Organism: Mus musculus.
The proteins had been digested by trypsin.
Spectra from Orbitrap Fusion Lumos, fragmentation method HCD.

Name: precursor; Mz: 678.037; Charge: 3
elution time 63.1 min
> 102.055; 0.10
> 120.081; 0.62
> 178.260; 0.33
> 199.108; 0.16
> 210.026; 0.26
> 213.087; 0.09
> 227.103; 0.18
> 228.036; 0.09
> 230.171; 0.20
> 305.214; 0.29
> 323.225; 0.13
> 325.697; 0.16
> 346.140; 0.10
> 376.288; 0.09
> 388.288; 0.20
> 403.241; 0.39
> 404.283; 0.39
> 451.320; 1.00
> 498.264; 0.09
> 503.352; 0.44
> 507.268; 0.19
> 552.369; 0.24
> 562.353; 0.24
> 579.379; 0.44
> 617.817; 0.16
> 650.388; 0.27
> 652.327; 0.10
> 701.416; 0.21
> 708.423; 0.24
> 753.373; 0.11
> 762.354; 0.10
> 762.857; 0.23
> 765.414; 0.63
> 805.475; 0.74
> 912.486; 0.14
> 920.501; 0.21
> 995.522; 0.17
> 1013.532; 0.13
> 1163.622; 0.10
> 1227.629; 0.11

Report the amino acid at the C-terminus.
Lysine, written K.

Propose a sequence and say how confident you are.
(tmtpro)-VVM(ox)DFTVDPEQK(tmtpro)
Match confidence: firm
Competing matches: none close

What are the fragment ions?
{"451.320": "y1+", "579.379": "y2+", "708.423": "y3+", "805.475": "y4+", "403.241": "y4++", "920.501": "y5+", "404.283": "b1+", "503.352": "b2+", "650.388": "b3+", "765.414": "b4+", "912.486": "b5+", "1013.532": "b6+", "1227.629": "b8+", "562.353": "y2-NH3+", "701.416": "b4-CH4SO+", "995.522": "b6-H2O+", "1163.622": "b8-CH4SO+", "376.288": "a1+", "199.108": "internal PE-CO", "213.087": "internal DP", "227.103": "internal PE", "102.055": "E immonium", "120.081": "F immonium", "305.214": "whole tag"}